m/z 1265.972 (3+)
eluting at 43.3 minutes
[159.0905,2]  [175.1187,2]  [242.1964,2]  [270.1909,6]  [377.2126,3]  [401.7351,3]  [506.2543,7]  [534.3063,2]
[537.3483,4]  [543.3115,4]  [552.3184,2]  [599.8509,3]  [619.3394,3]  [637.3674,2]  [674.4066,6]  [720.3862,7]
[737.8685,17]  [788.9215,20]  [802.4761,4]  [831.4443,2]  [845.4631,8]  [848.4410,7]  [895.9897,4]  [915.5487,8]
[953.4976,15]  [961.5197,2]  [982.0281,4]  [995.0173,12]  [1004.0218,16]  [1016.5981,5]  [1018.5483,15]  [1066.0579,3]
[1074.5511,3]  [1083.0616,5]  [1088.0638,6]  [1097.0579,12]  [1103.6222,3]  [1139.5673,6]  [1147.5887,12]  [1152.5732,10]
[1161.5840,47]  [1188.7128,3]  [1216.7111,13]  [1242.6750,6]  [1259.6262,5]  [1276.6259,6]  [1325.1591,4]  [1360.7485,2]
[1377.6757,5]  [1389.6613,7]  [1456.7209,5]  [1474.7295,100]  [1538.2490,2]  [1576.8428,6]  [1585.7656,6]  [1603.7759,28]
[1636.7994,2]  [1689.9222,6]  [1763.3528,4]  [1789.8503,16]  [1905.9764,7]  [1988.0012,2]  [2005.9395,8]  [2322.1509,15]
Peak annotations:
mz,ion
175.1187,y1 +R
377.2126,y3 +TT
506.2543,y4 +E
619.3394,y5 +I
720.3862,y6 +T
848.4410,y7 +Q
961.5197,y8 +L
1018.5483,y9 +G
1147.5887,y10 +E
1276.6259,y11 +E
1377.6757,y12 +T
1474.7295,y13 +P
737.8685,y13^2
1603.7759,y14 +E
1789.8503,y15 +W
2005.9395,y17 +DT
270.1909,b2 +RI
537.3483,b5 +PGL
674.4066,b6 +H
401.7351,b7^2 +Q
915.5487,b8 +I
1016.5981,b9 +T
1103.6222,b10 +S
552.3184,b10^2
1216.7111,b11 +I
637.3674,b12^2 +G
1360.7485,b13 +S
1576.8428,b15 +TD
788.9215,b15^2
1689.9222,b16 +I
845.4631,b16^2
895.9897,b17^2 +T
1905.9764,b18 +D
953.4976,b18^2
1004.0218,b19^2 +T
1097.0579,b20^2 +W
2322.1509,b21 +E
1161.5840,b21^2
1325.1591,b24^2 +PTE
1389.6613,b25^2 +E
1456.7209,y13-18
1585.7656,y14-18
543.3115,b10-18^2
599.8509,b11-18^2
995.0173,b19-18^2
1088.0638,b20-18^2
1152.5732,b21-18^2
1636.7994,b30-18^2
242.1964,a2
1188.7128,a11
159.0905,imm. W
Best match: RIPGLHQITSIGSTDITDTWEPTEEGLQTIETTR
Confidence: confident, 99%
PTMs: none | Theoretical neutral mass: 3794.8963 Da | Matched intensity: 92% | Cleavages seen: 28 of 33 | Observed mass: 3794.894 Da

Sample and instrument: The sample comes from Arabidopsis thaliana. GSrhino tag affinity purification on IgG magnetic beads from total protein extracts (some with DSP cross-linking or digitonin, or TAP), on-bead or in-solution Trypsin/Lys-C digestion, label-free LC-MS/MS on LTQ Orbitrap Velos or Q Exactive. Peptides were produced with trypsin as the protease.